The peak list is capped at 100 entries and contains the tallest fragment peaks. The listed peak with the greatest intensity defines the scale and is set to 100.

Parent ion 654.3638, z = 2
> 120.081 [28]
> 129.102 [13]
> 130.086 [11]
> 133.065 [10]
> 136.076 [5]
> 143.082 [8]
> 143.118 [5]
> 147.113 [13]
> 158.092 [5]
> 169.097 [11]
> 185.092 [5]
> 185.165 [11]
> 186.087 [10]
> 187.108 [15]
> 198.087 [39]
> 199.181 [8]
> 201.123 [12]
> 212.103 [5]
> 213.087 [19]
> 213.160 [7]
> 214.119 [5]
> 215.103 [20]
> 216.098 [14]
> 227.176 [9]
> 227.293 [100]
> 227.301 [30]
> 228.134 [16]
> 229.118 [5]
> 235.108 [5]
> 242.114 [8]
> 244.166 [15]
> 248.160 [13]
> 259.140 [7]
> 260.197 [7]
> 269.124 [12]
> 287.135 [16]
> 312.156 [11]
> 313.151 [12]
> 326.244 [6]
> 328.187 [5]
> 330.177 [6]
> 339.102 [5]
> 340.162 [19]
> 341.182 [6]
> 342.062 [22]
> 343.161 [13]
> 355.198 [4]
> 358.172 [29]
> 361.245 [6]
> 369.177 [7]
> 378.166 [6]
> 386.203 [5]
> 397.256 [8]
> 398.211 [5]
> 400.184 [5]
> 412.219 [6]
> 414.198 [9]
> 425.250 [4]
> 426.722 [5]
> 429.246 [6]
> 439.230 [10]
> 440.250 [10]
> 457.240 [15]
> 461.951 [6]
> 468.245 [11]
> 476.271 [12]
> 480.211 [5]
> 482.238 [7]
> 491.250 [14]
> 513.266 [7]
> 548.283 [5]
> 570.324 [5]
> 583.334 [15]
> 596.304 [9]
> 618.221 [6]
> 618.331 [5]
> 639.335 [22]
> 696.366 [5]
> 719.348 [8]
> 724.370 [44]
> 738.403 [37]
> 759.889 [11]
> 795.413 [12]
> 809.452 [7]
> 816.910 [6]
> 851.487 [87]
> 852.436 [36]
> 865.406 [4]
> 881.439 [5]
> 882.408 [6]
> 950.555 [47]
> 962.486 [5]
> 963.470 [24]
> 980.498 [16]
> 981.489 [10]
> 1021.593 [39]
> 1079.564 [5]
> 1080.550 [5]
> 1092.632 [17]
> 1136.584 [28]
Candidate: GSAAAVIVYDITK
Confidence in the match: 0.99
Elemental formula: C59H98N14O19 | Calculated mass: 1306.7133 Da | Mass error: -0.2 ppm | Share of listed intensity explained: 39% | Backbone bonds with an ion: 10 of 12 | Protein match: Ras-related protein Rab-31 (RAB31, Q13636) | Species: Homo sapiens | Neutral mass: 1306.713 Da | Stretches of unproven order: G1-A3
Annotation: 147.113 (y1), 248.160 (y2), 361.245 (y3), 476.271 (y4), 639.335 (y5), 738.403 (y6), 851.487 (y7), 950.555 (y8), 1021.593 (y9), 1092.632 (y10), 216.098 (b3), 287.135 (b4), 358.172 (b5), 457.240 (b6), 570.324 (b7), 129.102 (y1-H2O), 130.086 (y1-NH3), 198.087 (b3-H2O), 269.124 (b4-H2O), 340.162 (b5-H2O), 439.230 (b6-H2O), 259.140 (a4), 330.177 (a5), 429.246 (a6), 214.119 (int(AAA)), 378.166 (int(VYD)), 491.250 (int(IVYD)), 136.076 (immonium Y)
Likely co-fragmented peptide: VDINAPDVGVQGPDWHLK/3 at m/z 654.00, with 215.103 (b2), 260.197 (y2), 328.187 (b3), 397.256 (y3), 513.266 (b5), 583.334 (y4), 795.413 (y6), 852.436 (y7), 881.439 (b9), 980.498 (b10), 1079.564 (y9), 1136.584 (y10)

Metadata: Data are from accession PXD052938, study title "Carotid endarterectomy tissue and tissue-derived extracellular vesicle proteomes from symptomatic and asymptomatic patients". Sample from Homo sapiens. The sample was digested using trypsin. Precursors were fragmented using HCD; instrument: Orbitrap Exploris 480.